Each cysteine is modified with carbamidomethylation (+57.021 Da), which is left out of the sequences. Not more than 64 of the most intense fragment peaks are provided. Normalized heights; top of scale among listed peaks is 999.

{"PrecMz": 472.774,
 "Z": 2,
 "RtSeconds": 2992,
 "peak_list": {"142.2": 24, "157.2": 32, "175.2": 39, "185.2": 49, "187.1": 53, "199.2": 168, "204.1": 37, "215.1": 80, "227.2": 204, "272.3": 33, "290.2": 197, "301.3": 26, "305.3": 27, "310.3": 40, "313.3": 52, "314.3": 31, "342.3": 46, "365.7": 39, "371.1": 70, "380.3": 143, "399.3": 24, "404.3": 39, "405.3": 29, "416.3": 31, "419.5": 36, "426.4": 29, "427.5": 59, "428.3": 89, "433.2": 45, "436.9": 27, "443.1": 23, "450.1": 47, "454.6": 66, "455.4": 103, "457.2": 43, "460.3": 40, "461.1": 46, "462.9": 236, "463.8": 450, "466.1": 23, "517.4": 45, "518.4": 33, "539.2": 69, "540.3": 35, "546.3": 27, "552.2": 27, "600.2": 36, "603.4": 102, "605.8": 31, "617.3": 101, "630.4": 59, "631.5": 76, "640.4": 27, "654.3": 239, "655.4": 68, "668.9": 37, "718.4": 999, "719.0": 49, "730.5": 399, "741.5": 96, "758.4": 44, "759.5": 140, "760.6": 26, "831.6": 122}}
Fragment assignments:
305.3	y3 +TGK
546.3	y5 +LQ
603.4	y6 +G
718.4	y7 +D
831.6	y8 +L
227.2	b2 +IL
342.3	b3 +D
399.3	b4 +G
640.4	b6 +LQ
741.5	b7 +T
187.1	y2-17
199.2	a2
463.8	precursor-18^2
Potential peptides: {"ILDGLQTGK": "high, 99%"}
Modified residues: none | Chemical formula: C41H73N11O14 | Theoretical neutral mass: 943.5338 Da | Bonds covered: 6 of 8 | From protein: Dihydrolipoamide acetyltransferase component of pyruvate dehydrogenase complex (NWMN_1421, A0A0H3K8P0) | Position in protein: 396-404 | Species: Staphylococcus aureus | Residues whose order the peaks leave open: L5-Q6, G8-K9

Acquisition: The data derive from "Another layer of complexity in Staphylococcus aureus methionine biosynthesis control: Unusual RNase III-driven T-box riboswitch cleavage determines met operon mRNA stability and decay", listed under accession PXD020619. The sample is from Staphylococcus aureus subsp. aureus str. Newman. Sample details: strain: Newman; material: cells; medium: chemically defined medium without methionine; treatment: methionine addition after methionine deprivation; dose: 10 mM methionine; time: 60 min after methionine addition; method: Orbitrap Elite, label-free. Proteolysis was carried out with trypsin. Fragmentation was carried out by CID. Fragment tolerance: 0.5 m/z.